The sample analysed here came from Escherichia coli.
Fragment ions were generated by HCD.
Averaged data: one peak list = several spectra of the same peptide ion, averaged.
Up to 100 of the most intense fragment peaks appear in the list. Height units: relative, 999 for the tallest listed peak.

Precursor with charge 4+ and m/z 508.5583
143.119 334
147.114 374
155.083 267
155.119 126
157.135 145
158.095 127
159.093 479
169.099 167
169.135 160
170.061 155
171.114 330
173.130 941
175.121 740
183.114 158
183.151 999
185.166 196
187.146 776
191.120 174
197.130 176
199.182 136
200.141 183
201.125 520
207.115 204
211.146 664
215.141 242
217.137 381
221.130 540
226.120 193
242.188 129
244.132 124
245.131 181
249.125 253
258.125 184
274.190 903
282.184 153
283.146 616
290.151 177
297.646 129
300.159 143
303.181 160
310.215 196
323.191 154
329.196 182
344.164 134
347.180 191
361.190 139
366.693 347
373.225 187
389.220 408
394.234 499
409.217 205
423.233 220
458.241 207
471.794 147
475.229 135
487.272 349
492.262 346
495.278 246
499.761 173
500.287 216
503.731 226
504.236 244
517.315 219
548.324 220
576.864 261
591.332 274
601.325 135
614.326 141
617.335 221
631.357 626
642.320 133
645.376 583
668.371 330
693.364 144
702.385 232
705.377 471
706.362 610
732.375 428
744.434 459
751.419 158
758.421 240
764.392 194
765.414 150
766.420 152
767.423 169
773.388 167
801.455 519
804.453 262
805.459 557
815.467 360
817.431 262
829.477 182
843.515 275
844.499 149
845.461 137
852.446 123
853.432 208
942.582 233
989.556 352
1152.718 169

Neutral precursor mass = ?
The m/z less the proton mass (1.00728), all multiplied by 4, is 2030.204 Da.

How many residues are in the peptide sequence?
Peptide length = 18 residues.

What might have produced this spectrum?
KAFAYGLKPIVVINKVDR [firm, 99%]

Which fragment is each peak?
y1 at 175.121, y2 at 290.151, y3 at 389.220, y4 at 517.315, y5 at 631.357, y6 at 744.434, y7 at 843.515, y8 at 942.582, y8^2 at 471.794, y10 at 1152.718, y10^2 at 576.864, b2 at 200.141, b7 at 751.419, y1-17 at 158.095, y4-17 at 500.287, y5-17 at 614.326, b2-17 at 183.114, b3-18 at 329.196

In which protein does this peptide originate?
Large ribosomal subunit assembly factor BipA (bipA, P0DTT0), residues 115 to 132.

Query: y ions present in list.
y1, y2, y3, y4, y5, y6, y7, y8 and y10.